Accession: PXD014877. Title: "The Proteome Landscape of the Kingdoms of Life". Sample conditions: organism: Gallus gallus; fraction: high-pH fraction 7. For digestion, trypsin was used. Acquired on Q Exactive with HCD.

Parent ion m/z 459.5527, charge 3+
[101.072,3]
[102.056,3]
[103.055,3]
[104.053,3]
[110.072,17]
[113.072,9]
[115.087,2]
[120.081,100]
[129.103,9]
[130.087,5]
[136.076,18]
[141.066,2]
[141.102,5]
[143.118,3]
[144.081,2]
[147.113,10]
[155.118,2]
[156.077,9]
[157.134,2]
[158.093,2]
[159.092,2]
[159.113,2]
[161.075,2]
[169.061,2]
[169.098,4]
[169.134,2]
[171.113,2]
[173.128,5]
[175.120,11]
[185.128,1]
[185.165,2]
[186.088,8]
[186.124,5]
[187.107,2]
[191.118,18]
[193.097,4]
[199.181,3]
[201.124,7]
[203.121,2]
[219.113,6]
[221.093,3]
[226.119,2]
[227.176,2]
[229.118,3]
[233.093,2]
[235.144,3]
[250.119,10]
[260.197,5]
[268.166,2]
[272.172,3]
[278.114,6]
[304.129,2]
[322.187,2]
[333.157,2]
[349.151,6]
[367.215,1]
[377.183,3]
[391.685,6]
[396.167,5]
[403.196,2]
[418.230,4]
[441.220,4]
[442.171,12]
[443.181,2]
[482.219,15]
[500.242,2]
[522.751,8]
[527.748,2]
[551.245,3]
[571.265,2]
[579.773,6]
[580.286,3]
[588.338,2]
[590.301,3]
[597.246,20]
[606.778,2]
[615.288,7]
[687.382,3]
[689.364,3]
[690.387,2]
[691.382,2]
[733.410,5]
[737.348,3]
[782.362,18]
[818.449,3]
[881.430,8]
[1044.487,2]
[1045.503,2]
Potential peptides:
#1 FANYVK[+58.0055]NC[+57.0215]FR (75%)
#2 other (25%)
Matched peaks: 175.120 [y1], 322.187 [y2], 482.219 [y3], 782.362 [y5], 391.685 [y5^2], 881.430 [y6], 441.220 [y6^2], 1044.487 [y7], 522.751 [y7^2], 579.773 [y8^2], 615.288 [y9^2], 219.113 [b2], 333.157 [b3], 158.093 [y1-NH3], 571.265 [y8-NH3^2], 606.778 [y9-NH3^2], 191.118 [a2], 186.088 [AN internal], 250.119 [NY-CO internal], 278.114 [NY internal], 349.151 [ANY internal], 377.183 [NYV internal], 120.081 [imm F], 136.076 [imm Y]